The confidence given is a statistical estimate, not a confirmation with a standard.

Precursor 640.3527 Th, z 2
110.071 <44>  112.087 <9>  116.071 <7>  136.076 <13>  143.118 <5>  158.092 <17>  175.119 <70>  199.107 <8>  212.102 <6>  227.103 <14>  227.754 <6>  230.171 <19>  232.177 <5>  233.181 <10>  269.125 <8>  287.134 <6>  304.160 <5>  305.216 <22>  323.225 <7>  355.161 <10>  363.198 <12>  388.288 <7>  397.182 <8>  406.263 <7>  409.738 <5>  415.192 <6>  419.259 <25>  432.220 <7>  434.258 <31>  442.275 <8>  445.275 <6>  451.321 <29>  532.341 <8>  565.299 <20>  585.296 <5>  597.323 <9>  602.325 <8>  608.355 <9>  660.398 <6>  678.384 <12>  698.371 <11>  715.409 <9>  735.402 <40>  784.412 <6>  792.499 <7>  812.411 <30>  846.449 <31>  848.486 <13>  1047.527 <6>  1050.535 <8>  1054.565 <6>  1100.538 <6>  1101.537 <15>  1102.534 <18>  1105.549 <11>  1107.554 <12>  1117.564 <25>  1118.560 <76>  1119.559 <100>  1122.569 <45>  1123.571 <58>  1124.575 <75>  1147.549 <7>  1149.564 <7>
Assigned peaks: 175.119: y1, 304.160: y2, 432.220: y3, 602.325: y5, 715.409: y6, 846.449: y7, 434.258: b1, 565.299: b2, 678.384: b3, 735.402: b4, 848.486: b5, 158.092: y1-NH3, 287.134: y2-NH3, 415.192: y3-NH3, 585.296: y5-NH3, 406.263: a1, 112.087: imm. R-NH3, 305.216: tag ion
Ranking:
#1 [+304.2071]-EMIGLQER (prob. 99%)
Modifications: a TMTpro tag on the N-terminus
Calculated monoisotopic mass: 1278.6927 Da
Cleavages seen: 7 of 7
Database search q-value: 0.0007
Order taken from the database: none

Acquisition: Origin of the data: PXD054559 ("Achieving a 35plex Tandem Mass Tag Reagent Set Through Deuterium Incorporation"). Taxon: Homo sapiens. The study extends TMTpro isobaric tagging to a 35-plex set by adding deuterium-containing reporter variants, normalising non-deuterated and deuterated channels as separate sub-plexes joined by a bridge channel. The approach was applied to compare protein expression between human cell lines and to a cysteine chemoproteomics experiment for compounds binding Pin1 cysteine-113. Protein digestion was performed with trypsin. The spectra were recorded with HCD fragmentation.